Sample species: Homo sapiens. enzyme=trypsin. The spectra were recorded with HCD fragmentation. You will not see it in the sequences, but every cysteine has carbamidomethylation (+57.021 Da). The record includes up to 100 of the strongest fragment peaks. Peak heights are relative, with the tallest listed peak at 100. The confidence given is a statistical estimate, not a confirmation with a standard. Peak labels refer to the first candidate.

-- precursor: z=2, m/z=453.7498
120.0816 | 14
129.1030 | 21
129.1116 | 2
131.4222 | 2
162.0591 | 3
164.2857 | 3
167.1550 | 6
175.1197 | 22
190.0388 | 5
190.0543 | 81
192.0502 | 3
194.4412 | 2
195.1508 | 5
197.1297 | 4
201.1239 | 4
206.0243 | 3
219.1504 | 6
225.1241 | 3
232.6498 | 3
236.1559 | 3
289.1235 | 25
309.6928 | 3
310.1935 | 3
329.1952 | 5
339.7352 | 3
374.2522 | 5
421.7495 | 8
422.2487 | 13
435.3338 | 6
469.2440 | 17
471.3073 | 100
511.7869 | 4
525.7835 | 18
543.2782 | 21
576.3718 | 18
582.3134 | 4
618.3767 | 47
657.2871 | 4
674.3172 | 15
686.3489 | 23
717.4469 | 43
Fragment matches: 175.1197 (y1 +R); 374.2522 (y3 +AK); 471.3073 (y4 +P); 236.1559 (y4^2); 618.3767 (y5 +F); 309.6928 (y5^2); 717.4469 (y6 +V); 190.0543 (b1 +(+42.01)-M(+15.99)); 289.1235 (b2 +V); 225.1241 (b2-CH4SO); 469.2440 (b4-CH4SO); 162.0591 (a1); 421.7495 (p-CH4SO^2); 120.0816 (imm(F))
Top hit: (+42.01)-M(+15.99)VFPAKR
Estimated confidence: very strong
PTMs: acetylation on the N-terminus and oxidation on M1 | Elemental formula: C41H67N11O10S | Monoisotopic mass: 905.4793 Da | Mass error: +6.3 ppm | Bonds covered: 5 of 6 | Neutral mass: 905.485 Da | Stretches of unproven order: A5-K6